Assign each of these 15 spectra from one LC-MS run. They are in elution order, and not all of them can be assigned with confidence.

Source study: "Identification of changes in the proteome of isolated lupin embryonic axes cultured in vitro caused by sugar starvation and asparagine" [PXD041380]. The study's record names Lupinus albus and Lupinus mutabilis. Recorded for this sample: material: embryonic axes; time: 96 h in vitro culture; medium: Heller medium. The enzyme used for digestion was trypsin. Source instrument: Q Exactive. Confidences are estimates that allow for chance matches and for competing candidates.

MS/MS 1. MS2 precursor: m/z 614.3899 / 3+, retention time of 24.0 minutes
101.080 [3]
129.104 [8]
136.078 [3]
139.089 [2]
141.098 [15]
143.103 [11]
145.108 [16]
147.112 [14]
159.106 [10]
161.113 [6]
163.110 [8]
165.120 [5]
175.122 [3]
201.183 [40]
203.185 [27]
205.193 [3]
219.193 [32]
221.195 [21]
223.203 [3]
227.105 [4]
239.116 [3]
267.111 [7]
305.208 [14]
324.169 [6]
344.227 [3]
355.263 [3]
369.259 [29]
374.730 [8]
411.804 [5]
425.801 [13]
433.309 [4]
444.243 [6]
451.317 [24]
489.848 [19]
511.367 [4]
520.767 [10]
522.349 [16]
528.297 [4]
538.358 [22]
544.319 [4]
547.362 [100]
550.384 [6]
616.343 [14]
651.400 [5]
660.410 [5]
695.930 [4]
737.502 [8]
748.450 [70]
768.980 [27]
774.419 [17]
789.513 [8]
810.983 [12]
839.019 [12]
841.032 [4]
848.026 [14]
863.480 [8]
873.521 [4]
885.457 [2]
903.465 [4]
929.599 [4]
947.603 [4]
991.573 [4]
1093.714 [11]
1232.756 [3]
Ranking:
  (itraq8)-KIK(itraq8)DPEAK(itraq8) 65%
  K(itraq8)IK(itraq8)DPEAK(itraq8) 15%
Localization is not certain.
Fragment annotation (top candidate): 374.73 y4 2+ | 433.31 b1 | 451.32 y1 | 489.85 b3 2+ | 522.35 y2 | 538.36 b4-H2O 2+ | 547.36 b4 2+ | 651.40 y3 | 660.41 b6 2+ | 695.93 b7 2+ | 748.45 y4 | 863.48 y5 | 1093.71 b4

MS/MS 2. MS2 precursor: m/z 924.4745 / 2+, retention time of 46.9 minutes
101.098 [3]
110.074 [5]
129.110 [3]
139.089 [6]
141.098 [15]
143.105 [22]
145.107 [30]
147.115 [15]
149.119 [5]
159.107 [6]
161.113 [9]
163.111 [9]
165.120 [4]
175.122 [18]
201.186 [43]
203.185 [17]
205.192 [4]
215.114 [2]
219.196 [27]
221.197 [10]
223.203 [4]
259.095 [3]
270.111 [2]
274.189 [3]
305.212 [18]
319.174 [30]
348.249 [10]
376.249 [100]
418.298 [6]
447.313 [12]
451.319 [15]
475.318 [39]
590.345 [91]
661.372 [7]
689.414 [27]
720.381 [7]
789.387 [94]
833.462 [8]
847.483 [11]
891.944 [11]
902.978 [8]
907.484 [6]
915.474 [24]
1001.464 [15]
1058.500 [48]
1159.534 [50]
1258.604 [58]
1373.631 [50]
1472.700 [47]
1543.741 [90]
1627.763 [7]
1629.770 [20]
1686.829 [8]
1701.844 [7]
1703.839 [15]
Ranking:
  (itraq8)-AVDVTGPDGANVQ(deam)GSR 85%
  (itraq8)-AVDVTGPDGAN(deam)VQGSR 10%
Localization is not certain.
PTMs: an iTRAQ 8-plex tag on the N-terminus and deamidation on Q13; Chemical formula: C69[13C]7H126N23[15N]O29; Calculated mass: 1846.9328 Da; Precursor mass error: +0.9 ppm
Fragment annotation (top candidate): 175.12 y1 | 270.11 internal-GPD | 305.21 intact tag | 319.17 y3 | 376.25 b1 | 475.32 b2 | 590.35 b3 | 689.41 b4 | 789.39 y8 | 847.48 b6 | 915.47 precursor-H2O 2+ | 1001.46 y10 | 1159.53 y12 | 1258.60 y13 | 1373.63 y14 | 1472.70 y15

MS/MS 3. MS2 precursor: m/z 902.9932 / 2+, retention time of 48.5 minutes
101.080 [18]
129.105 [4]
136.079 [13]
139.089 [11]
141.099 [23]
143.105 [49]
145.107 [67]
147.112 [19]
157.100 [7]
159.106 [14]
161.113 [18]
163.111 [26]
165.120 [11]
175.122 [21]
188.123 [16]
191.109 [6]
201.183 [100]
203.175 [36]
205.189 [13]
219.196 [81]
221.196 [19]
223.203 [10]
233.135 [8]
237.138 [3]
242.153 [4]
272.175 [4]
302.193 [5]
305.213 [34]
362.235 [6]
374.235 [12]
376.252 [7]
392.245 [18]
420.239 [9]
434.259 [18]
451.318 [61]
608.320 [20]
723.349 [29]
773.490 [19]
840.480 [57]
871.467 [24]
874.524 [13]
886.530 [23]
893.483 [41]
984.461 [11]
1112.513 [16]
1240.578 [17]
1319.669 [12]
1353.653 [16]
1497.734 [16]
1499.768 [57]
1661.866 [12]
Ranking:
  (itraq8)-STDDFNGAQLK(itraq8) as its M+1 isotope 99%
PTMs: an iTRAQ 8-plex tag on the N-terminus and an iTRAQ 8-plex tag on K11; Chemical formula: C64[13C]14H126N20[15N]2O26; Calculated mass: 1802.9624 Da
Fragment annotation: 305.21 intact tag | 392.25 b1 | 451.32 y1 | 608.32 b3 | 723.35 b4 | 893.48 precursor-H2O 2+ | 984.46 b6 | 1112.51 b8 | 1240.58 b9 | 1353.65 b10

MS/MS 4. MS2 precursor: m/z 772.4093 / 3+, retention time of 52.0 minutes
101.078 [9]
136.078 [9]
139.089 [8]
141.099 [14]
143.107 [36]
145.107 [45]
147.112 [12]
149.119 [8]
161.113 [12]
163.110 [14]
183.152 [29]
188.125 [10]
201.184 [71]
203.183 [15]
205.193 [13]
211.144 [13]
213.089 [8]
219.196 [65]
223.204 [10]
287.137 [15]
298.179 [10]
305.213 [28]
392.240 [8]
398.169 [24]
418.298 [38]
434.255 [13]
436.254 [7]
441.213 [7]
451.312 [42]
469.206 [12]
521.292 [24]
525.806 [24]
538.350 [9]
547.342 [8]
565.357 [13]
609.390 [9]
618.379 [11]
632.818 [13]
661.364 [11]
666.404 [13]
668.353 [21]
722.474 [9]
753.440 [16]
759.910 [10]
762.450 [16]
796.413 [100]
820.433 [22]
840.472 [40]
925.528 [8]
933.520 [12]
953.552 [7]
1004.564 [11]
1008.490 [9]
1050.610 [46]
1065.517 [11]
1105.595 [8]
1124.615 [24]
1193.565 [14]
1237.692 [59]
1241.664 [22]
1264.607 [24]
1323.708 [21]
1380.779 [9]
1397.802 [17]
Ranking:
  (itraq8)-SEFQPN(deam)GQAPISSTNK(itraq8) as its M+1 isotope 90%
PTMs: an iTRAQ 8-plex tag on the N-terminus, deamidation on N6 and an iTRAQ 8-plex tag on K16; Chemical formula: C86[13C]14H160N26[15N]2O34; Calculated mass: 2313.2062 Da
Fragment annotation: 305.21 intact tag | 392.24 b1 | 451.31 y1 | 469.21 internal-PN(deam)GQA | 521.29 b2 | 525.81 y7 2+ | 565.36 y2 | 666.40 y3 | 668.35 b3 | 753.44 y4 | 759.91 y12 2+ | 796.41 b4 | 840.47 y5 | 953.55 y6 | 1008.49 b6 | 1050.61 y7 | 1065.52 b7 | 1193.57 b8 | 1264.61 b9

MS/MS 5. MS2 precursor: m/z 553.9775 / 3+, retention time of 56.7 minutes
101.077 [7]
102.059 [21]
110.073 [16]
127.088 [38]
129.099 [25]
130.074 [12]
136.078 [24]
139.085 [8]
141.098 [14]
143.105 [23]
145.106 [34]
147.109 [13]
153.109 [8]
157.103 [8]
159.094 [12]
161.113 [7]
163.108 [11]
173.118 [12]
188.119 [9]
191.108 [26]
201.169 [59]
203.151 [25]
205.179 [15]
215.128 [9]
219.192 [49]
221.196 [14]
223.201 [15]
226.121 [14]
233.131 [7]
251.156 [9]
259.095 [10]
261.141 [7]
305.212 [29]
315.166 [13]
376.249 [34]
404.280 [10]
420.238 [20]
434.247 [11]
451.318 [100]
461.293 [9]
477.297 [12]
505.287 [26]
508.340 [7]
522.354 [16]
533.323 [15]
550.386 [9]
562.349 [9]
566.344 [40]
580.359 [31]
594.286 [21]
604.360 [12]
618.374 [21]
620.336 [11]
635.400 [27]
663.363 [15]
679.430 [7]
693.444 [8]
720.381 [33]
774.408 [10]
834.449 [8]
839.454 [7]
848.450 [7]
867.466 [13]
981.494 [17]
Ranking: unidentified

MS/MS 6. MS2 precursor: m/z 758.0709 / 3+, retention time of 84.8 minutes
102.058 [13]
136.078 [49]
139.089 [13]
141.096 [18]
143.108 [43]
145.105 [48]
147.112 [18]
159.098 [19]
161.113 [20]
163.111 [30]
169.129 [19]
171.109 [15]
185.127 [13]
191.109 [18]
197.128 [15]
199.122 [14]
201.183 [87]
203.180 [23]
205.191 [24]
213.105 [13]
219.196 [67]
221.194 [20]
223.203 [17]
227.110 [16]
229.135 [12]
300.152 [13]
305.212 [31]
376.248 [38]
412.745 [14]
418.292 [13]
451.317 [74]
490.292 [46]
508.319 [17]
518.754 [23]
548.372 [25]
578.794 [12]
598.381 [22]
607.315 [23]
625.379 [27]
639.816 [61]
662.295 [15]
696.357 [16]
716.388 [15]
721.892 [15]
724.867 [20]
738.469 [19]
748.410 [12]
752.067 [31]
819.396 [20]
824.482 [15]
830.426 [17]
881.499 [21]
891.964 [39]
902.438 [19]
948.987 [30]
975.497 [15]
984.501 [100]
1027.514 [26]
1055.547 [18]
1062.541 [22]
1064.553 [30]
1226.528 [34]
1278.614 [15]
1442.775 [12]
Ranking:
  (itraq8)-ANPENPSIELGPEFK(itraq8), carrying a sodium ion in place of a proton (+21.982 Da) at an undetermined site 90%
Fragment annotation: 305.21 intact tag | 376.25 b1 | 412.75 y4 2+ | 451.32 y1 | 490.29 b2 | 598.38 y2 | 716.39 b4 | 721.89 y10 2+ | 752.07 precursor-H2O 3+ | 824.48 y4 | 830.43 b5 | 881.50 y5 | 891.96 y13 2+ | 948.99 y14 2+ | 1278.61 b9 | 1442.78 y10

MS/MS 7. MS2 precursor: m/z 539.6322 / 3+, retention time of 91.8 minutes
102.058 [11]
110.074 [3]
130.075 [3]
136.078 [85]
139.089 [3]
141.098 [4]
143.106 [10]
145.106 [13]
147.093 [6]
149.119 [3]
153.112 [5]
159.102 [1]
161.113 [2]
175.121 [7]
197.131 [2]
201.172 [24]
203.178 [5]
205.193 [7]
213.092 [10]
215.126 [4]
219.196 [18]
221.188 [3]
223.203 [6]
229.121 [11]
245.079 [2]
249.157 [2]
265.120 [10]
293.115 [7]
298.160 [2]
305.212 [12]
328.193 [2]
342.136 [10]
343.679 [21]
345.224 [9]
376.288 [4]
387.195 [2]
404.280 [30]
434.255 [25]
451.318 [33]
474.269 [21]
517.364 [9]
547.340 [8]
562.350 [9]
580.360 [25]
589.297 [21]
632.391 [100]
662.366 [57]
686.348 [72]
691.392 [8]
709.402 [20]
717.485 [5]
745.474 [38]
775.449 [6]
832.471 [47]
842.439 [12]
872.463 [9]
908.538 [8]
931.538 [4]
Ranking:
  (itraq8)-EIDIGVPDEVGR(me) 45%
  (itraq8)-EIDIGVPDE(me)VGR 25%
Localization is not certain.
Fragment annotation (top candidate): 229.12 y4-NH3 2+ | 305.21 intact tag | 328.19 y3-NH3 | 343.68 y6 2+ | 345.22 y3 | 434.26 b1 | 474.27 y4 | 547.34 b2 | 589.30 y5 | 662.37 b3 | 686.35 y6 | 775.45 b4 | 832.47 b5 | 842.44 y8 | 931.54 b6

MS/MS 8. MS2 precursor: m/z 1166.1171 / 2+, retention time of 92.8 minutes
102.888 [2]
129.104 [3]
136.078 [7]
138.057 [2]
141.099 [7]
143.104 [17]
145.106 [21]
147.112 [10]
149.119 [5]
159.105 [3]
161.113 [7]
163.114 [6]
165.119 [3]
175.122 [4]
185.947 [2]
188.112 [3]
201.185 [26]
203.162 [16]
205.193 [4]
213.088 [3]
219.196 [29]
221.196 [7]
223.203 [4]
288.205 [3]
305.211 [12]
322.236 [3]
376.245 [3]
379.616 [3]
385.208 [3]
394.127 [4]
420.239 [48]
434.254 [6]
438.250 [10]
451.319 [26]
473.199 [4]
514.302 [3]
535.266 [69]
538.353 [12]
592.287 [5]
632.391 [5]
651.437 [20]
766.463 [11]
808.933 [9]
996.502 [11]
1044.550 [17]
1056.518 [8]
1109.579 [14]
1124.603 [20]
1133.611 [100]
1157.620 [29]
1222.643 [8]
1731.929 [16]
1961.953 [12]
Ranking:
  (itraq8)-DN(deam)GM(ox)HALIIYDDLSK(itraq8) as its M+1 isotope 90%
PTMs: an iTRAQ 8-plex tag on the N-terminus, deamidation on N2, oxidation on M4 and an iTRAQ 8-plex tag on K15; Chemical formula: C88[13C]14H164N24[15N]2O33S; Calculated mass: 2329.2085 Da
Fragment annotation: 136.08 imm(Y) | 305.21 intact tag | 394.13 internal-YDD | 420.24 b1 | 451.32 y1 | 535.27 b2 | 538.35 y2 | 592.29 b3 | 651.44 y3 | 766.46 y4 | 996.50 b7-CH4SO | 1044.55 y6 | 1133.61 precursor-CH4SO 2+ | 1157.62 y7

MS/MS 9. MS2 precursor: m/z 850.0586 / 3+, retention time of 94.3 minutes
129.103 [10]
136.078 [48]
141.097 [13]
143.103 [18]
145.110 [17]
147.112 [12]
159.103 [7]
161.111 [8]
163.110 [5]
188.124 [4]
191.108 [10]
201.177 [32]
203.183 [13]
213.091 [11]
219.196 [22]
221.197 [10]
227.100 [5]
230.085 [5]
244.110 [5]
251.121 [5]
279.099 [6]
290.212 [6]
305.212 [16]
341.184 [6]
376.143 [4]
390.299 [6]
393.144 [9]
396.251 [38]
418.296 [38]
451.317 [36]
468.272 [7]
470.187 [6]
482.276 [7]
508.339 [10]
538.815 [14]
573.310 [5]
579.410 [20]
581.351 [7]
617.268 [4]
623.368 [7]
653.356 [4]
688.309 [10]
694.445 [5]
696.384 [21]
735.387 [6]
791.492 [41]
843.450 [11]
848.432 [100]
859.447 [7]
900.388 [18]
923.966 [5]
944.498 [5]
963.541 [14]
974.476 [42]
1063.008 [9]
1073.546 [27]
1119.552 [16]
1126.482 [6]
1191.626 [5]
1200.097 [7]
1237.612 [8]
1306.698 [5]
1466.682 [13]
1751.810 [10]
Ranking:
  (itraq8)-YC(mmts)APDPEQDFSTGYDGK(itraq8) as its M+1 isotope 98%
PTMs: an iTRAQ 8-plex tag on the N-terminus, methylthio (MMTS) blocking on C2 and an iTRAQ 8-plex tag on K17; Chemical formula: C97[13C]14H163N25[15N]2O37S2; Calculated mass: 2546.1555 Da
Fragment annotation: 305.21 intact tag | 451.32 y1 | 468.27 b1 | 508.34 y2 | 617.27 b2 | 623.37 y3 | 688.31 b3 | 843.45 y5 | 900.39 b5 | 944.50 y6 | 1126.48 b7

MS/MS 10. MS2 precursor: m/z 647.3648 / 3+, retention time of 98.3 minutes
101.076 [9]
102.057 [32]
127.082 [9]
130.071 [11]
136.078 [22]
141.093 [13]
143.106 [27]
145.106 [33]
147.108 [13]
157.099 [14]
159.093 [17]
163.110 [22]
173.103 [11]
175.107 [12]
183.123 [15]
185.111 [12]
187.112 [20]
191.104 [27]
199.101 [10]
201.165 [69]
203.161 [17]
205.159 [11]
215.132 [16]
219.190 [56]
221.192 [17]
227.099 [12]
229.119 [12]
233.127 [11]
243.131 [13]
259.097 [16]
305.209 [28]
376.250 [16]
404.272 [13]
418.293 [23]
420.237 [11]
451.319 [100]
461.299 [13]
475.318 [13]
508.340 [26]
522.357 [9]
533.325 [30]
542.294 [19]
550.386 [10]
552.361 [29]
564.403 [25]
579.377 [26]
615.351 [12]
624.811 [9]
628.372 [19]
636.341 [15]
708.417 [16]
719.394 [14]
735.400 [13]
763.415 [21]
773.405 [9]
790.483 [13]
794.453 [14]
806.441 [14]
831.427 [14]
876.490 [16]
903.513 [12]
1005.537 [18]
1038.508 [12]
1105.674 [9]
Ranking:
  (itraq8)-LDSE(me)LENELGAK(itraq8) 85%
PTMs: an iTRAQ 8-plex tag on the N-terminus, methylation on E4 and an iTRAQ 8-plex tag on K12; Chemical formula: C70[13C]14H142N20[15N]2O29; Calculated mass: 1939.0723 Da; Precursor mass error: +0.1 ppm
Fragment annotation: 418.29 b1 | 451.32 y1 | 522.36 y2 | 533.33 b2 | 579.38 y3 | 763.42 b4 | 876.49 b5 | 1005.54 b6

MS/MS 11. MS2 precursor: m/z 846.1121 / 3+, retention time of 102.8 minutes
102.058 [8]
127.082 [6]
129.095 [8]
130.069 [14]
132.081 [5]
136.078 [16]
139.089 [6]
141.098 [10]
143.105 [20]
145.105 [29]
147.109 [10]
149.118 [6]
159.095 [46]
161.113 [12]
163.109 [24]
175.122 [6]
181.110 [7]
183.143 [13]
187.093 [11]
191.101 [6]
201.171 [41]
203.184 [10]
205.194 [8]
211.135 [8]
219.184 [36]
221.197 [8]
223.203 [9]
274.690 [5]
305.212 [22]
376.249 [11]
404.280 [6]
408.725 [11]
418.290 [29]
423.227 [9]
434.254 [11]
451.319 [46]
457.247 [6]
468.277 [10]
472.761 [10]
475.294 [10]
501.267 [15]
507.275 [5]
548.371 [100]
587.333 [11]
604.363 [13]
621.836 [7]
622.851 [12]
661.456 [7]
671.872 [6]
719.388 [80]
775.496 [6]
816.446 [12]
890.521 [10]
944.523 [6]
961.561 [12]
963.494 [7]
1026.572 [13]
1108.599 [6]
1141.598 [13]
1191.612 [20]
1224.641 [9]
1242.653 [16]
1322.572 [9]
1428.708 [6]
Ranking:
  (itraq8)-IGEDPPVDIWM(ox)ADNLPK(itraq8) as its M+2 isotope 90%
PTMs: an iTRAQ 8-plex tag on the N-terminus, oxidation on M11 and an iTRAQ 8-plex tag on K17; Chemical formula: C100[13C]14H180N26[15N]2O34S; Calculated mass: 2533.3348 Da
Fragment annotation: 274.69 y2 2+ | 305.21 intact tag | 451.32 y1 | 548.37 y2 | 604.36 b3 | 661.46 y3 | 719.39 b4 | 775.50 y4 | 816.45 b5 | 890.52 y5 | 944.52 y6-NH3 | 961.56 y6 | 1108.60 y7

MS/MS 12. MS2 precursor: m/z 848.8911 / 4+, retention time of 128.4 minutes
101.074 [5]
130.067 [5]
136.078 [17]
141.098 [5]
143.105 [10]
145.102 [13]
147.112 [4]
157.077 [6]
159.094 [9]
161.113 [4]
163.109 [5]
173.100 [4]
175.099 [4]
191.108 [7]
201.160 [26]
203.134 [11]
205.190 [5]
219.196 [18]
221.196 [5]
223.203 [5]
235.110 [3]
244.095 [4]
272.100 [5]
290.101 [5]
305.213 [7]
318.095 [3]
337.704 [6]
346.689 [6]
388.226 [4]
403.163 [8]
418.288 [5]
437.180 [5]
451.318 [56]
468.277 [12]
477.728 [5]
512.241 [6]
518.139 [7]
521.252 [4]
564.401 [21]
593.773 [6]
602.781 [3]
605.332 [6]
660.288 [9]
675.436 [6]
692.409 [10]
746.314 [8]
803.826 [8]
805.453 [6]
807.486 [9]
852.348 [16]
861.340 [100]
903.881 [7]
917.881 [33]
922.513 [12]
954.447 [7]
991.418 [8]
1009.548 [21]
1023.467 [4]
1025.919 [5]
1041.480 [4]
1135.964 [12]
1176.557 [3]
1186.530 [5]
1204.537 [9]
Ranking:
  (itraq8)-YHSLC(mmts)SYN(deam)GDDDLFSSDLSDDQLK(itraq8) 98%
PTMs: an iTRAQ 8-plex tag on the N-terminus, methylthio (MMTS) blocking on C5, deamidation on N8 and an iTRAQ 8-plex tag on K24; Chemical formula: C131[13C]14H218N34[15N]2O53S2; Calculated mass: 3391.5322 Da; Precursor mass error: +0.9 ppm
Fragment annotation: 136.08 imm(Y) | 235.11 internal-FS | 244.10 internal-DQ | 305.21 intact tag | 318.10 internal-SDD | 346.69 b3 2+ | 451.32 y1 | 468.28 b1 | 477.73 b5 2+ | 512.24 b6-H2O 2+ | 564.40 y2 | 593.77 b7-H2O 2+ | 602.78 b7 2+ | 605.33 b2 | 660.29 b8 2+ | 675.44 y3-NH3 | 746.31 b10 2+ | 803.83 b11 2+ | 805.45 b4 | 807.49 y4 | 861.34 b12 2+ | 917.88 b13 2+ | 922.51 y5 | 954.45 b5 | 991.42 b14 2+ | 1009.55 y6 | 1023.47 b6-H2O | 1025.92 b15-H2O 2+ | 1041.48 b6 | 1135.96 b17 2+ | 1186.53 b7-H2O | 1204.54 b7

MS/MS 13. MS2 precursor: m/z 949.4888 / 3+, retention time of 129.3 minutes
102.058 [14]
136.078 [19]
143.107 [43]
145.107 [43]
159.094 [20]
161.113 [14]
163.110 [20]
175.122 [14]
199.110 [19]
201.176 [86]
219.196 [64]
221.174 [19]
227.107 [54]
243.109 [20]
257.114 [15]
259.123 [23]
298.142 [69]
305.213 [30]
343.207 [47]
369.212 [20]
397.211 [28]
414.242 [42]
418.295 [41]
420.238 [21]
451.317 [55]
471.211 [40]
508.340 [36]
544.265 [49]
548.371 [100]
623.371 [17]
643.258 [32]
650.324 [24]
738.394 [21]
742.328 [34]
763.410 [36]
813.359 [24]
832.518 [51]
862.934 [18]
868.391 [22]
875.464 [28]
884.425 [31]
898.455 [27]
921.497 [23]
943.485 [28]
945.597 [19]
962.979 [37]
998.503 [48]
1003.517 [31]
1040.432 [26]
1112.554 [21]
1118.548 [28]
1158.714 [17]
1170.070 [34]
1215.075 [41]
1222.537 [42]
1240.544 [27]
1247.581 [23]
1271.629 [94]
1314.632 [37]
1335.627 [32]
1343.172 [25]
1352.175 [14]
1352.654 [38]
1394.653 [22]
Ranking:
  (itraq8)-LYMEARPMED(me)GLAEAIDDGK(itraq8) 30%
  (itraq8)-LYMEAR(me)PMEDGLAEAIDDGK(itraq8) 30%
  (itraq8)-LYMEARPME(me)DGLAEAIDDGK(itraq8) 15%
  (itraq8)-LYME(me)ARPMEDGLAEAIDDGK(itraq8) 10%
Localization is not certain.
Fragment annotation (top candidate): 136.08 imm(Y) | 305.21 intact tag | 418.30 b1 | 451.32 y1 | 508.34 y2 | 623.37 y3 | 738.39 y4 | 862.93 b12 2+ | 898.46 b13 2+ | 943.49 precursor-H2O 3+ | 962.98 b14 2+ | 998.50 b15 2+ | 1003.52 y16 2+ | 1112.55 b17 2+ | 1170.07 b18 2+ | 1215.08 y19 2+

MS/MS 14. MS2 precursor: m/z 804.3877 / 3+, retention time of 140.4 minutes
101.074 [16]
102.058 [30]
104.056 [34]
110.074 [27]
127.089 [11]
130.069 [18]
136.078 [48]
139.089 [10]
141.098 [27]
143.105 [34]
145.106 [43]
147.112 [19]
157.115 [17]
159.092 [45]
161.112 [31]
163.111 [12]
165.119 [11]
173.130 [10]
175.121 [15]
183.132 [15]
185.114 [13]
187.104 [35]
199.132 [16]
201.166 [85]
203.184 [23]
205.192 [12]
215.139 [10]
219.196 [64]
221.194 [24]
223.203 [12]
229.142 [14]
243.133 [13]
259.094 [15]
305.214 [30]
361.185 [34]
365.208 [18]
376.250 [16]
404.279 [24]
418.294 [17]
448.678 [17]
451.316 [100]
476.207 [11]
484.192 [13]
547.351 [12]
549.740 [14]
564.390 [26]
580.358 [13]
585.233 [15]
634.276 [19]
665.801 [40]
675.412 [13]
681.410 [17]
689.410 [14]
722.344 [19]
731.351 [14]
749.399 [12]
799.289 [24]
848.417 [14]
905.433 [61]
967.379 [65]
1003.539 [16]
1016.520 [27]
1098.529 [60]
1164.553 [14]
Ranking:
  (itraq8)-N(deam)DC(mmts)DPAMALLGDYTEK(itraq8) 80%
Fragment annotation: 136.08 imm(Y) | 305.21 intact tag | 451.32 y1 | 580.36 y2 | 681.41 y3 | 749.40 y11-H2O 2+ | 799.29 b4 | 967.38 b6 | 1016.52 y6

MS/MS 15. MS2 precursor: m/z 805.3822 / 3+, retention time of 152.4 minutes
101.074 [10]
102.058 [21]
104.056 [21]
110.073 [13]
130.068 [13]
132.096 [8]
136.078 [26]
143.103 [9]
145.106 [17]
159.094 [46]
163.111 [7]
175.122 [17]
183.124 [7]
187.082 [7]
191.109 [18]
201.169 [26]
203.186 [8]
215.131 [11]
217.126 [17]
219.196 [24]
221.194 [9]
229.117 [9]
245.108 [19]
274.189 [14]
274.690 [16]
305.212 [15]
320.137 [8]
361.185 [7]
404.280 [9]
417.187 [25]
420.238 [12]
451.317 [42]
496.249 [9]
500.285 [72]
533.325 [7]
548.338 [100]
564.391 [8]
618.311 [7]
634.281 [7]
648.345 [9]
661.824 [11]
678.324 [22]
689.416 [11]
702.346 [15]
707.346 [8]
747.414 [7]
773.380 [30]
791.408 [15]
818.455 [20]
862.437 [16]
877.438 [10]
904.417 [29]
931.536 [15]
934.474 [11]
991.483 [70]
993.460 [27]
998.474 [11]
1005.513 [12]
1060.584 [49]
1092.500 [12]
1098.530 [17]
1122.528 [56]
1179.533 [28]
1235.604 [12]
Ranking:
  (itraq8)-LDDVDEMISSTM(ox)AADPQ(deam)VR 95%
PTMs: an iTRAQ 8-plex tag on the N-terminus, oxidation on M12 and deamidation on Q17; Chemical formula: C92[13C]7H164N25[15N]O39S2; Calculated mass: 2413.1296 Da; Precursor mass error: -2.0 ppm
Fragment annotation: 104.06 imm(M) | 175.12 y1 | 274.19 y2 | 305.21 intact tag | 500.29 y4 | 533.33 b2 | 648.35 b3 | 747.41 b4 | 862.44 b5 | 904.42 y8 | 991.48 b6 | 1092.50 y10 | 1122.53 b7 | 1179.53 y11 | 1235.60 b8